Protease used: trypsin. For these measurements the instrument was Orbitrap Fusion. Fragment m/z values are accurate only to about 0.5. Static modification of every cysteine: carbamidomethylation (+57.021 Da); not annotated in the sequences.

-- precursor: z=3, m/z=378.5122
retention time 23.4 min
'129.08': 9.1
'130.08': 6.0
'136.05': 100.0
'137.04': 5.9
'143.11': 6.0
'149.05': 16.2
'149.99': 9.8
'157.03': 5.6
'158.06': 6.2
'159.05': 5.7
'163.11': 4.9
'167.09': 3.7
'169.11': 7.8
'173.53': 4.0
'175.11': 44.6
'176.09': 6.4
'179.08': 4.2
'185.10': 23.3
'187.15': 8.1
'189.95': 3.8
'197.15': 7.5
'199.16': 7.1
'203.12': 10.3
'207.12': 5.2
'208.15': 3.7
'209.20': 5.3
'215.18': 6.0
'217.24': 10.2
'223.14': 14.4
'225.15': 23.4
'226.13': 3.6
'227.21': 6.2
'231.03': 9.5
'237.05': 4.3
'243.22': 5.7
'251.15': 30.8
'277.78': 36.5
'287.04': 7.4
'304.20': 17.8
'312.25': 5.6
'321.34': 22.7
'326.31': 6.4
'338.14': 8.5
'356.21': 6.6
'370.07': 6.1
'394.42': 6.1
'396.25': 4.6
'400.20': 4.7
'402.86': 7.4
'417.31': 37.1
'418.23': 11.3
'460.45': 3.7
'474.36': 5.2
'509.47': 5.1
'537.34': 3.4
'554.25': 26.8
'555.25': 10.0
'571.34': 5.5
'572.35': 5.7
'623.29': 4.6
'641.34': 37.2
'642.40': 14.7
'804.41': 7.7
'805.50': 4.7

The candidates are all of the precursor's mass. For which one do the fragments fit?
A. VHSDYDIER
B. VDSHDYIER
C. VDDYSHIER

C: VDDYSHIER. Matched b and y ions stand at 5 for A, 8 for B and 12 for C.

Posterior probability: 99%
What each peak is:
* 136.05 = Y immonium
* 175.11 = y1
* 641.34 = y5
* 417.31 = y3
* 277.78 = y4++
* 554.25 = y4
* 321.34 = y5++
* 304.20 = y2
* 642.40 = y5 M+1
* 418.23 = y3 M+1
* 555.25 = y4 M+1
* 187.15 = a2
* 804.41 = y6
* 197.15 = b2-H2O
* 402.86 = y6++
* 158.06 = y1-NH3
* 215.18 = b2
* 805.50 = y6 M+1
* 400.20 = y3-NH3